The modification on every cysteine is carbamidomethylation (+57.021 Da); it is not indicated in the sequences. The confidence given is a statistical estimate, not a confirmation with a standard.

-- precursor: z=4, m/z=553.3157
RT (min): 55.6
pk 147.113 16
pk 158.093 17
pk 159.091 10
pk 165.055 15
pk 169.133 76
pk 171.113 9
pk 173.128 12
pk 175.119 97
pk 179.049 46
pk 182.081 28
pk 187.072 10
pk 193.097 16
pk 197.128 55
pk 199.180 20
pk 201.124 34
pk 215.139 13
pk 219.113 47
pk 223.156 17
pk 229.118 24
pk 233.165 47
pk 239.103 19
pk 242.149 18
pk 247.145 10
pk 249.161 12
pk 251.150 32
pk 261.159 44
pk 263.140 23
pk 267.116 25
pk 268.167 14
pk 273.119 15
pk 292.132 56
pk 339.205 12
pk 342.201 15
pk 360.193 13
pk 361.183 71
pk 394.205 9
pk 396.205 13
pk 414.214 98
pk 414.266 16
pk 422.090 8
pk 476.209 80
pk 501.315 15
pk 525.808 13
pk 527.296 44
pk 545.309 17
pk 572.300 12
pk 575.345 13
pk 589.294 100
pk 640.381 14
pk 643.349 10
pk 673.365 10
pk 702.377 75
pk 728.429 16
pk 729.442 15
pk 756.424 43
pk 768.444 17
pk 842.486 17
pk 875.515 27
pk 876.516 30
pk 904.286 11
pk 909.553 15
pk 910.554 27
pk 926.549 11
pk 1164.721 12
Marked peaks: y(1) (175.119), y(3) (361.183), y(4) (476.209), y(5) (589.294), y(6) (702.377), b(3) (414.214), b(4) (527.296), b(5) (640.381), b(6) (768.444), b(9)^2 (525.808), b(10)^2 (575.345), y(1)-NH3 (158.093), y(2)-NH3 (273.119), y(10)-NH3^2 (572.300), b(3)-H2O (396.205), a(2) (249.161), internal-ILD (342.201), internal-PVY (360.193)
Peptide candidates: {"YLHILQGKPVYPVILDADR": "very strong"}
Modifications: none; Chemical formula: C104H164N26O27; Precursor mass error: +3.5 ppm; Share of listed intensity explained: 40%; Cleavages seen: 11 of 18; Protein match: phenylalanine--tRNA ligase (MMYC01_205597, A0A175VYR4); Residues: 201-219

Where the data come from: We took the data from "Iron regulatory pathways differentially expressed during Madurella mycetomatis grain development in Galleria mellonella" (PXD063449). The analysed material came from Madurella mycetomatis. The digesting enzyme was trypsin. Instrument: Q Exactive (fragmentation by HCD).